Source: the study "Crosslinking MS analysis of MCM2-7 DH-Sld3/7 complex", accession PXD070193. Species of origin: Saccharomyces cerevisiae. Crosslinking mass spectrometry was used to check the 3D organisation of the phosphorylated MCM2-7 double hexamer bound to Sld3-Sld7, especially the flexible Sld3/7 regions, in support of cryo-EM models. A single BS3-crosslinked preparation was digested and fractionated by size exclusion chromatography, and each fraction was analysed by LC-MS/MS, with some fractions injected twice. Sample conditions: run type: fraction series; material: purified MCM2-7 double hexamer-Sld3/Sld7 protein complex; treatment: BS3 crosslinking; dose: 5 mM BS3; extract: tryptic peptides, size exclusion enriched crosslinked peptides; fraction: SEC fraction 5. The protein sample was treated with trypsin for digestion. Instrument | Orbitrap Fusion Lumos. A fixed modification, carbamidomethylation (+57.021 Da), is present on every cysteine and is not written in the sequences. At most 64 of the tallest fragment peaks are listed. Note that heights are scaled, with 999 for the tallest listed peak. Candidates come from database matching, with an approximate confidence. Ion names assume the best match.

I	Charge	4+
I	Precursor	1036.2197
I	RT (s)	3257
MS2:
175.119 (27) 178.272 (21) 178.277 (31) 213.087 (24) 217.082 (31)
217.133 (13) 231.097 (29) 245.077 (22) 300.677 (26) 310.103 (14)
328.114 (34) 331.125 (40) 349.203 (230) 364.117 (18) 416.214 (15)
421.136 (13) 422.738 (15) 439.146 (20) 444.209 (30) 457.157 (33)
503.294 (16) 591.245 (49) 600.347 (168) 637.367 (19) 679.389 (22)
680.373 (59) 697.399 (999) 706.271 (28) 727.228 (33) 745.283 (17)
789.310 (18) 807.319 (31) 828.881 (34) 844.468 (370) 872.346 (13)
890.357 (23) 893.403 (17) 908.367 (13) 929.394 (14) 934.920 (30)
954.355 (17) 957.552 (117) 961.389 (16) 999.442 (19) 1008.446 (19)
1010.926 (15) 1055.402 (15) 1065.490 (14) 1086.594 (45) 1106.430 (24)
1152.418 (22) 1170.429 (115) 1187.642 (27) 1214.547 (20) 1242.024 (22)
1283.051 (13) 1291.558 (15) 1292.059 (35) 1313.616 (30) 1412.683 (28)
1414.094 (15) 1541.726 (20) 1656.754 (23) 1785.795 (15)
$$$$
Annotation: y1 at 175.119; y4 at 503.294; y5 at 600.347; y5^2 at 300.677; y6 at 697.399; y6^2 at 349.203; y7 at 844.468; y7^2 at 422.738; y8 at 957.552; y9 at 1086.594; y10 at 1187.642; b2 at 217.082; b3 at 331.125; b4 at 444.209; b5 at 591.245; b6 at 706.271; b7 at 807.319; b8 at 908.367; b22^2 at 1242.024; b23^2 at 1291.558; y6-H2O at 679.389; y6-NH3 at 680.373; b7-H2O at 789.310; b8-H2O at 890.357; b23-NH3^2 at 1283.051; a4 at 416.214; internal DP at 213.087; internal ET at 231.097; internal ED at 245.077; internal M(ox)DT at 364.117; b23^2 iso1 at 1292.059
Ranking:
1. SENLM(ox)DTTMDPPSSM(diox)NDALREVVEDETELFPPNLTR | 20%
2. SENLM(ox)DTTM(diox)DPPSSMNDALREVVEDETELFPPNLTR | 15%
Same sequence; the site is what is uncertain.
Measured neutral mass: 4140.850 Da